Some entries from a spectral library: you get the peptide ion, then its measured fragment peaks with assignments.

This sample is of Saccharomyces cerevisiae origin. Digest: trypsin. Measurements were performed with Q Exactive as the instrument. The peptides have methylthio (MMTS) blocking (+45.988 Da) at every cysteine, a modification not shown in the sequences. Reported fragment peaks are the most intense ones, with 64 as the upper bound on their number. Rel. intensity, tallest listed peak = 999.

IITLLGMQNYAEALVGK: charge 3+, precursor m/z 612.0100
129.10,244 = y1-H2O
130.07,41
130.09,75 = y1-NH3
136.08,789 = immonium Y
143.12,42 = LG-CO internal
147.11,155 = y1
161.07,47 = GM-CO internal
171.11,61 = LG internal
186.12,123 = y2-H2O
187.14,441 = IT-CO internal
189.07,51 = GM internal
197.13,59 = IT-H2O internal
199.18,999 = a2
201.09,61 = AE internal
204.13,713 = y2
207.11,119 = YA-CO internal
215.14,480 = IT internal
226.08,45
227.17,436 = b2
235.11,64 = YA internal
243.11,53 = QN internal
250.12,64
260.11,41 = MQ internal
272.12,160 = AEA internal
284.20,54 = LLG internal
303.20,442 = y3
310.18,38
310.21,324 = b3-H2O
314.17,69 = EAL internal
328.22,380 = b3
355.07,42
357.07,72
357.21,67
367.23,67
385.21,129 = AEAL internal
413.31,66 = a4
416.29,201 = y4
423.29,254 = b4-H2O
441.31,203 = b4
458.31,39
484.27,44
487.32,317 = y5
498.33,66
516.28,38
536.27,131
548.21,39
549.21,47
593.41,61
616.36,331 = y6
632.32,42
658.42,120
662.31,46
687.40,833 = y7
729.46,231
737.34,142
828.53,56
850.45,380
852.49,42
947.49,46 = y9-NH3
963.51,59
964.50,301 = y9
1075.54,122 = y10-NH3
1092.55,57
1280.62,56 = y12
Reliability: 0.99